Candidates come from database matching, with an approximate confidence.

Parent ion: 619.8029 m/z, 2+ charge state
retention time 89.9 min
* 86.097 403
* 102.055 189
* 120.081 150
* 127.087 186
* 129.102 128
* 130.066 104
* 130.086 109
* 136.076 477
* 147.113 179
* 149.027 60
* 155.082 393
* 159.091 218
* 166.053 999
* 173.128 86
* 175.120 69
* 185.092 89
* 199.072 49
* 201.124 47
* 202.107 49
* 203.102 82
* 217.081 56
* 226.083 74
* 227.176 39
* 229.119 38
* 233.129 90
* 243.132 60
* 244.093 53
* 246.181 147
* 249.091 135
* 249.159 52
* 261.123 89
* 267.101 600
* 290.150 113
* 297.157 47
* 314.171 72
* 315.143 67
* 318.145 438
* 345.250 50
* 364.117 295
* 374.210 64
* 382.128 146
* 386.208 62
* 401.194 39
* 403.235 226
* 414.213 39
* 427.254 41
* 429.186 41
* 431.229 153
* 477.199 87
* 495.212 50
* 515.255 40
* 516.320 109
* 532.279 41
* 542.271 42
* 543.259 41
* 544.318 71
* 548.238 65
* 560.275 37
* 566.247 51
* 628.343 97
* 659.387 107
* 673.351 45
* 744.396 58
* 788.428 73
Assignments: y1+ +M[Oxidation] at 166.053, y2+ +T at 267.101, y3+ +D at 382.128, y4+ +L at 495.212, y5+ +A at 566.247, b2+ +GP at 155.082, b3+ +Y at 318.145, b4+ +L at 431.229, b5+ +L at 544.318, b6+ +E at 673.351, b7+ +A at 744.396, y2-CH4SO+ at 203.102, y2-H2O+ at 249.091, y3-H2O+ at 364.117, y4-H2O+ at 477.199, y5-H2O+ at 548.238, a2+ at 127.087, a3+ at 290.150, a4+ at 403.235, a5+ at 516.320, int DT-H2O at 199.072, int LD-CO at 201.124, int DT at 217.081, int LL at 227.176, int LD at 229.119, int PY-CO at 233.129, int LE at 243.132, int PY at 261.123, int LEA at 314.171, int PYL at 374.210, int LLEA at 427.254, immonium L/I at 86.097, immonium E at 102.055, immonium Y at 136.076
Likeliest peptide: GPYLLEALDTM[Oxidation]
Posterior probability: 99%
Modifications: oxidation on M11
Calculated mass: 1237.5900 Da
Intensity explained: 72%
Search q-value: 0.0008
Species: Ectocarpus siliculosus
Observed mass: 1237.591 Da
Termini: one end was not made by the enzyme

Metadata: The biological source of the sample is Ectocarpus siliculosus. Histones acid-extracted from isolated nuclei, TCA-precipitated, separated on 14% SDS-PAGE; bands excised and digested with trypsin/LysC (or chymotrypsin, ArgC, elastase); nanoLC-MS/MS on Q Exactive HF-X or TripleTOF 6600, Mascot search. The sample: strain: Ec32; material: histones from isolated nuclei; extract: acid-extracted histones, SDS-PAGE gel band, protease digest. Digested with trypsin. The instrument was Q Exactive HF-X, and the fragmentation method was HCD.